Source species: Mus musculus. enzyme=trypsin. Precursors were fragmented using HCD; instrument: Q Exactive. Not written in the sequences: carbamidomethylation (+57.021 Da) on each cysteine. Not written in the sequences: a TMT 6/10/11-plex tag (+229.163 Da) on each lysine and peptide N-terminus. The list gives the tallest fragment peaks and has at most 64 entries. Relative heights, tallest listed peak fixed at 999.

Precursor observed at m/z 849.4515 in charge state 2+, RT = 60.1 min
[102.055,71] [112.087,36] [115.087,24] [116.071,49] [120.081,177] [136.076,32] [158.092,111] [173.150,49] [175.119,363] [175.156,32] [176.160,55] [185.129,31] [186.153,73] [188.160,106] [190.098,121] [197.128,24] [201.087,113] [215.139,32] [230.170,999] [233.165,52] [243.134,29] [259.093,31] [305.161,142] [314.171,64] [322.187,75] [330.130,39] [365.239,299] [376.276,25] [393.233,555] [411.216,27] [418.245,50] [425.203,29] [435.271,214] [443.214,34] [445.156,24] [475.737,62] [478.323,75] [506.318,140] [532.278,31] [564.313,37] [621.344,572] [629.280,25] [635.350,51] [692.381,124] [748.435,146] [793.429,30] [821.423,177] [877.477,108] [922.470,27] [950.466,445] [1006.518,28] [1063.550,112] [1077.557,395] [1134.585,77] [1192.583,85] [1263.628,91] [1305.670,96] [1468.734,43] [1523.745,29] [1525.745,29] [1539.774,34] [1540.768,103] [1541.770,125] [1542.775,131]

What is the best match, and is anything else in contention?
1. YIDAEELAEIFR - firm

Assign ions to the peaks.
175.119 y1+ | 322.187 y2+ | 435.271 y3+ | 564.313 y4+ | 635.350 y5+ | 748.435 y6+ | 877.477 y7+ | 1006.518 y8+ | 1077.557 y9+ | 1192.583 y10+ | 1305.670 y11+ | 393.233 b1+ | 506.318 b2+ | 621.344 b3+ | 692.381 b4+ | 821.423 b5+ | 950.466 b6+ | 1063.550 b7+ | 1134.585 b8+ | 1263.628 b9+ | 158.092 y1-NH3+ | 305.161 y2-NH3+ | 418.245 y3-NH3+ | 365.239 a1+ | 478.323 a2+ | 793.429 a5+ | 922.470 a6+ | 185.129 int(LA) | 201.087 int(AE) | 215.139 int(EL-CO) | 243.134 int(EL) | 259.093 int(EE) | 314.171 int(ELA) | 330.130 int(AEE) | 443.214 int(AEEL) | 445.156 int(DAEE) | 102.055 Imm-E | 112.087 Imm-R-NH3 | 120.081 Imm-F | 136.076 Imm-Y | 230.170 intact tag

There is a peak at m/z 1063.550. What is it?
m/z 1063.550 is due to b7+, that is, the first 7 residues (YIDAEEL), charge 1+.

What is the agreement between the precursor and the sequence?
We calculate m/z 849.4510, so the error is +0.6 ppm.

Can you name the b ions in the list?
b1, b2, b3, b4, b5, b6, b7, b8 and b9.

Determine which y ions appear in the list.
y1, y2, y3, y4, y5, y6, y7, y8, y9, y10 and y11.